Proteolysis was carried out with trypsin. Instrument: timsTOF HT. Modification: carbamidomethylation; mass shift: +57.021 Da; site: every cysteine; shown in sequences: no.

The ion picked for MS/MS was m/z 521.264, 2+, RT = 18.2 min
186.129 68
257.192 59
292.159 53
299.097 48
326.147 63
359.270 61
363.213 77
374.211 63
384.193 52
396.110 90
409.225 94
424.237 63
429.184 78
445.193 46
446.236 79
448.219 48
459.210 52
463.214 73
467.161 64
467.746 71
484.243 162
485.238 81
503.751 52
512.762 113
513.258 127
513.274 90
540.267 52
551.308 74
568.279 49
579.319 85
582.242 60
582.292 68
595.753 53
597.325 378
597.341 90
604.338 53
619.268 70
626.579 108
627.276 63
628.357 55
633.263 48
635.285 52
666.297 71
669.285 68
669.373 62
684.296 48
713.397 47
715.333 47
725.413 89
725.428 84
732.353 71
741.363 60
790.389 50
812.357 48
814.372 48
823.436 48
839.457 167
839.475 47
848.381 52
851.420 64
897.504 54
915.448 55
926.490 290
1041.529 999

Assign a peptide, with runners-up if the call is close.
  DSNKLSSYK, firm

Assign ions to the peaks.
  299.10 b3-18
  363.21 y6^2
  448.22 b8^2
  484.24 y4
  540.27 b5-18
  579.32 y5-18
  597.33 y5
  715.33 b7-17
  725.41 y6
  732.35 b7
  839.46 y7
  926.49 y8
  1041.53 prec

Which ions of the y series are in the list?
y4, y5, y6, y7 and y8.

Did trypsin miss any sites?
1, located after K4.